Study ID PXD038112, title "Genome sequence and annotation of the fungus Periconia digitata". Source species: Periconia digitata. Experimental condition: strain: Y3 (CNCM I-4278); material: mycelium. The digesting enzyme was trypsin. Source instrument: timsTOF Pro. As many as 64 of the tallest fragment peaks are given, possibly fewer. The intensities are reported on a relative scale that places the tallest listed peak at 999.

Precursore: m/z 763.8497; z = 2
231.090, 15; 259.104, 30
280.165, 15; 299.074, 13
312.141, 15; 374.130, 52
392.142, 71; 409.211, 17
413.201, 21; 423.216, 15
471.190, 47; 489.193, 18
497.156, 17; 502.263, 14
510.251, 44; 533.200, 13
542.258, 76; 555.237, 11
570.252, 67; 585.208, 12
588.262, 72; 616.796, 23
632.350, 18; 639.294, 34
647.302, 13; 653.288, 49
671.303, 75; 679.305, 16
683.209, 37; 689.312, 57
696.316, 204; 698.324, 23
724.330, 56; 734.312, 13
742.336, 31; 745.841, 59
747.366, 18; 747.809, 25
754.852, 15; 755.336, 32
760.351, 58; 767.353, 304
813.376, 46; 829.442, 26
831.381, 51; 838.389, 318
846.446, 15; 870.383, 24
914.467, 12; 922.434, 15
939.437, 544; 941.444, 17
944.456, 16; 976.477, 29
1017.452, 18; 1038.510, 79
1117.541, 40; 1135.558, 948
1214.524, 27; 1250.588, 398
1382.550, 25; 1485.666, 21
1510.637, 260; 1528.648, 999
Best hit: EFDPVTAAGETFDK (99%)
Modifications: none
Elemental formula: C68H99N15O25
Monoisotopic mass: 1525.6937 Da
Precursor mass error: -5.8 ppm
Backbone bonds with an ion: 10 of 13
Protein match: Phosphatidylinositol transfer protein SFH5 (PDIGIT_LOCUS13756, A0A9W4UQR0)
Location: 172-185
Organism: Periconia digitata
Order not shown by the fragments: E1-F2, F12-K14
What each peak is: y11 1135.558 | y9 939.437 | y12 1250.588 | y8 838.389 | y7 767.353 | y6 696.316 | y10 1038.510 | b6-H2O 671.303 | b5 588.262 | b3 392.142 | b5-H2O 570.252 | b7 760.351 | b6 689.312 | b3-H2O 374.130 | b8 831.381 | b4-H2O 471.190 | b8-H2O 813.376 | y4 510.251 | y11-H2O 1117.541 | y5 639.294 | parent-NH3++ 755.336 | b7-H2O 742.336 | b2-H2O 259.104 | b9-H2O 870.383 | y12-H2O++ 616.796 | int(DPVT) 413.201 | b10 1017.452 | b4 489.193 | y3 409.211 | parent-H2O++ 754.852